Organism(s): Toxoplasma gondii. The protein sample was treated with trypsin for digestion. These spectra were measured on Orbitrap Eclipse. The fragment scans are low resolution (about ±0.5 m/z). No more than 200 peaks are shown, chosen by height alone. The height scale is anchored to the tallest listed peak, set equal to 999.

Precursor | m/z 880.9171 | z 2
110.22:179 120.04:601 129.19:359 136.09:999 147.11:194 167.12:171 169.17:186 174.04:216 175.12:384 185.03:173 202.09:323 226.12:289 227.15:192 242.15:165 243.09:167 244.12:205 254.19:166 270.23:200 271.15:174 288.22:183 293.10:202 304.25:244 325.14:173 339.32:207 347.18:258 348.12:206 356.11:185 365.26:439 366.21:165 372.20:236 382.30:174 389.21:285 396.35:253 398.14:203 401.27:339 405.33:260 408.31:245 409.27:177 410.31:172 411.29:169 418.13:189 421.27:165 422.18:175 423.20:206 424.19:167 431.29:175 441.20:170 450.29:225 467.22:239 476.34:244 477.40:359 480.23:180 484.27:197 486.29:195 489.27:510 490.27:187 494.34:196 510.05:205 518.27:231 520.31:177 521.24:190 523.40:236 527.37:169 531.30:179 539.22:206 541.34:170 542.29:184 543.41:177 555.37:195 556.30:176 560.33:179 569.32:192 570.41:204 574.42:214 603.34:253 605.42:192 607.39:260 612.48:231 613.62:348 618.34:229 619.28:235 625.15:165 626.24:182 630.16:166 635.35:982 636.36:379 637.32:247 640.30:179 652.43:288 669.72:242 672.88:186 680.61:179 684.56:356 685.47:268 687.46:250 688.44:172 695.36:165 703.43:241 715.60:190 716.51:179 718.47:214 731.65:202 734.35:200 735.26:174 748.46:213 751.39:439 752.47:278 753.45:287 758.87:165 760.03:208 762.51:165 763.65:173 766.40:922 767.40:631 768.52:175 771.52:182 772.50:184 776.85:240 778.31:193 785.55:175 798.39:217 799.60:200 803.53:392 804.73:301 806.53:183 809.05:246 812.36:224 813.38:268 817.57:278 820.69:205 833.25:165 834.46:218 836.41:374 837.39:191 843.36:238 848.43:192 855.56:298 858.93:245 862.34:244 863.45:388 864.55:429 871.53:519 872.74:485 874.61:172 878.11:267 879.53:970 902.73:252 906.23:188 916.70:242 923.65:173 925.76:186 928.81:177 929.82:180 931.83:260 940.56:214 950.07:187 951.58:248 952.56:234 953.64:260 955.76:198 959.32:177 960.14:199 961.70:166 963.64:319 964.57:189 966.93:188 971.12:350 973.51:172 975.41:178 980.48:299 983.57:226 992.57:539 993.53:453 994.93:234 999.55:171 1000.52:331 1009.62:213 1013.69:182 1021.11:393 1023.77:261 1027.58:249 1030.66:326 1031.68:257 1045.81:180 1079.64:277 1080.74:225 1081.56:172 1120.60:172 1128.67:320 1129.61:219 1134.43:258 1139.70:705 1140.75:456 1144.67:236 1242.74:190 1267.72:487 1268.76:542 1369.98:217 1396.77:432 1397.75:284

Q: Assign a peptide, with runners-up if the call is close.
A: NSYEQFLINYANER - 99%

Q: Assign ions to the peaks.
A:
| m/z | ion |
|---|---|
| 120.04 | Imm-F |
| 136.09 | Imm-Y |
| 175.12 | y1 |
| 185.03 | b2-NH3 |
| 202.09 | b2 |
| 304.25 | y2 |
| 347.18 | b3-H2O |
| 365.26 | b3 |
| 476.34 | b4-H2O |
| 489.27 | y4 |
| 490.27 | y4 iso1 |
| 494.34 | b4 |
| 652.43 | y5 |
| 748.46 | y6-H2O |
| 751.39 | b6-H2O |
| 752.47 | b6-H2O iso1 |
| 766.40 | y6 |
| 992.57 | y8 |
| 1139.70 | y9 |
| 1140.75 | y9 iso1 |
| 1267.72 | y10 |
| 1396.77 | y11 |
| 1397.75 | y11 iso1 |

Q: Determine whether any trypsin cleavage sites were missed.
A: The peptide contains none.

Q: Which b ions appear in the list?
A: b2, b3 and b4.